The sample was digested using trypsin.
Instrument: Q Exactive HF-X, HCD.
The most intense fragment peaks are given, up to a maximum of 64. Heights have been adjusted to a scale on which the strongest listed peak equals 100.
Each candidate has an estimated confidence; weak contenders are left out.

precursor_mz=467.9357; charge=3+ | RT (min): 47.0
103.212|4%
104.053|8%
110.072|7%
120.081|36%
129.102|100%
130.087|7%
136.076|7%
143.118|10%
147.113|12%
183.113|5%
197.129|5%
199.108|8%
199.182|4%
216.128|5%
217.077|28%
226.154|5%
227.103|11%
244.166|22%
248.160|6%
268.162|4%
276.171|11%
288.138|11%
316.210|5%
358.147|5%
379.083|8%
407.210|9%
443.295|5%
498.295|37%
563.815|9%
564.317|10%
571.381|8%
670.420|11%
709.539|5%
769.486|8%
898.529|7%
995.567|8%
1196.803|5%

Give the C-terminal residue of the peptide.
Lysine, i.e. K.

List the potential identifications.
#1 FKMPEVNIKAPK (0.99)

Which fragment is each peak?
m/z 104.05: Imm-M
m/z 120.08: Imm-F
m/z 129.10: y1-H2O
m/z 130.09: y1-NH3
m/z 147.11: y1
m/z 199.11: int(PE-CO)
m/z 226.15: y2-H2O
m/z 227.10: int(PE)
m/z 244.17: y2
m/z 276.17: b2
m/z 407.21: b3
m/z 443.30: y4
m/z 498.30: y9(2+)
m/z 563.82: y10(2+)
m/z 564.32: y10(2+) M+1
m/z 670.42: y6
m/z 769.49: y7
m/z 898.53: y8
m/z 995.57: y9

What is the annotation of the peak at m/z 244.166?
The peak at m/z 244.166 comes from y2, that is, the last 2 residues (PK), charge 1+.